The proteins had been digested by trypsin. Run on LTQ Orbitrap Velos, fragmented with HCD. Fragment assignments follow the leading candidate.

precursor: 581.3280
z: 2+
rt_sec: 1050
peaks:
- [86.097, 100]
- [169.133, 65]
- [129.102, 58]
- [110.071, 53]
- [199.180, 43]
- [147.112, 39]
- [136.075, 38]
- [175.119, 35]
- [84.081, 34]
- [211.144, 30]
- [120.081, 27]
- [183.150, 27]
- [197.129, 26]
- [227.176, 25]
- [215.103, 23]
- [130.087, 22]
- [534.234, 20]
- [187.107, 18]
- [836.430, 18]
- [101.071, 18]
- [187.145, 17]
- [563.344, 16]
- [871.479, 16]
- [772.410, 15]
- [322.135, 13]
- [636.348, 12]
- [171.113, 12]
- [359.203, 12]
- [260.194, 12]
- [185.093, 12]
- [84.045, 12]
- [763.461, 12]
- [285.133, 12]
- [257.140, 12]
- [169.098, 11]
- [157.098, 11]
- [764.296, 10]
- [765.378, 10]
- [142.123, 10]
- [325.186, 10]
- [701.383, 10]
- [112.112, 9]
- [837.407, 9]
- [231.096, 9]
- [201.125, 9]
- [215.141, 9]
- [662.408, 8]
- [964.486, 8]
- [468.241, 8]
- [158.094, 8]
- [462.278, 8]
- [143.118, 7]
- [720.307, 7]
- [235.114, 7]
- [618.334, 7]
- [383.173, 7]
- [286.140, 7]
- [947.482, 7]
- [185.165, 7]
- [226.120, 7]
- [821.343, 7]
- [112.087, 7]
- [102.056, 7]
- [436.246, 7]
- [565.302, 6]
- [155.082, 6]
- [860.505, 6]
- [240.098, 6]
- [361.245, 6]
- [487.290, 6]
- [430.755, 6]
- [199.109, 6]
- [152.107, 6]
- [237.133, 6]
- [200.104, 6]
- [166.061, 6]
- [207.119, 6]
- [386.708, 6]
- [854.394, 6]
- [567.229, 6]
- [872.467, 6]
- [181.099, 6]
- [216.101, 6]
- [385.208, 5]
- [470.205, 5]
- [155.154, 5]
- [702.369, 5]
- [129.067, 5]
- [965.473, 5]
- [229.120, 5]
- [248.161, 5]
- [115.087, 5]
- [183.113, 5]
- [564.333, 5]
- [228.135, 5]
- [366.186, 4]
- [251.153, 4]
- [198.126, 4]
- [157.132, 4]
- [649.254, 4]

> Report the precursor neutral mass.
Neutral mass = 2 × (m/z − 1.00728) = 1160.641 Da.

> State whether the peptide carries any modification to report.
Yes, the peptide has oxidation on M5.

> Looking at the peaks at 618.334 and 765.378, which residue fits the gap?
The distance between the peaks is 147.044, which fits the residue mass of methionine (M) with oxidation, 147.035.

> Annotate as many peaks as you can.
175.12 = y1, 359.20 = y3, 487.29 = y4, 618.33 = y5, 765.38 = y6, 468.24 = y8++, 227.18 = b2, 158.09 = y1-NH3, 772.41 = y7-CH4SO, 871.48 = y8-CH4SO, 436.25 = y8-CH4SO++, 199.18 = a2, 84.08 = imm. K-NH3, 86.10 = imm. L/I, 112.09 = imm. R-NH3

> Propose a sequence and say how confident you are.
LIVAM[Oxidation]MKPSR
Est. probability: 0.90
Runners-up: LIVAMM[Oxidation]KPSR (0.05)
The site of the modification is ambiguous.

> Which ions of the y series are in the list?
y1, y3, y4, y5, y6 and y8.

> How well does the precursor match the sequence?
Calculated m/z: 581.3278; error: +0.4 ppm.

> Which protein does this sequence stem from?
Annexin A5 (Anxa5, P48036), residues 78 to 87.

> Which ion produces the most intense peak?
m/z 86.097 is imm. L/I: the immonium ion of leucine or isoleucine.